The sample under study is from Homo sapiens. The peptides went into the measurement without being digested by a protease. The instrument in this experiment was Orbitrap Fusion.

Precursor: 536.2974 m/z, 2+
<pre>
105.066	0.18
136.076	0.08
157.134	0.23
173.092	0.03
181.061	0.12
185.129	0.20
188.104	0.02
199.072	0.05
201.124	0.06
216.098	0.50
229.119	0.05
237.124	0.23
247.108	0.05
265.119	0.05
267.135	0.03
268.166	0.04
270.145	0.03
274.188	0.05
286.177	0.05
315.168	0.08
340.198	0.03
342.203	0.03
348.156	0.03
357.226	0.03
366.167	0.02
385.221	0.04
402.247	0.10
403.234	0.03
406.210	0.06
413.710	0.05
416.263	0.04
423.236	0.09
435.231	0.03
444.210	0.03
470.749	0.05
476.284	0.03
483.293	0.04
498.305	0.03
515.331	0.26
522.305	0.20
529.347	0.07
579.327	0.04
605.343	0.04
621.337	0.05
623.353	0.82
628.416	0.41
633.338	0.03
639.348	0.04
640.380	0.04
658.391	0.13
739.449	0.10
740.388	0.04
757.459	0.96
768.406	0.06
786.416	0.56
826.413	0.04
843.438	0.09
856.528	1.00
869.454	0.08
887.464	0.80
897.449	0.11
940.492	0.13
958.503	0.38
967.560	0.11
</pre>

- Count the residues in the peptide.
  9 residues.

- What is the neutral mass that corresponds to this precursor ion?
  1070.580 Da; that is (m/z − 1.00728) times 2.

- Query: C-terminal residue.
  The residue is phenylalanine (F).

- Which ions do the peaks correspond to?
  m/z 267.135: y2
m/z 423.236: y3
m/z 522.305: y4
m/z 623.353: y5
m/z 786.416: y6
m/z 887.464: y7
m/z 958.503: y8
m/z 185.129: b2
m/z 286.177: b3
m/z 403.234: b7 2+
m/z 406.210: y3-NH3
m/z 605.343: y5-H2O
m/z 768.406: y6-H2O
m/z 869.454: y7-H2O
m/z 435.231: y7-H2O 2+
m/z 940.492: y8-H2O
m/z 470.749: y8-H2O 2+
m/z 268.166: b3-H2O
m/z 157.134: a2
m/z 173.092: int AT
m/z 201.124: int TV
m/z 237.124: int TY-CO
m/z 247.108: int TY-H2O
m/z 265.119: int TY
m/z 348.156: int TYT-H2O
m/z 357.226: int TVR
m/z 366.167: int TYT
m/z 136.076: imm. Y

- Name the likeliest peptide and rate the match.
  1. LATYTVRTF | 99%

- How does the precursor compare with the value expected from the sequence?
  Theory gives m/z 536.2953; the error is then +3.9 ppm.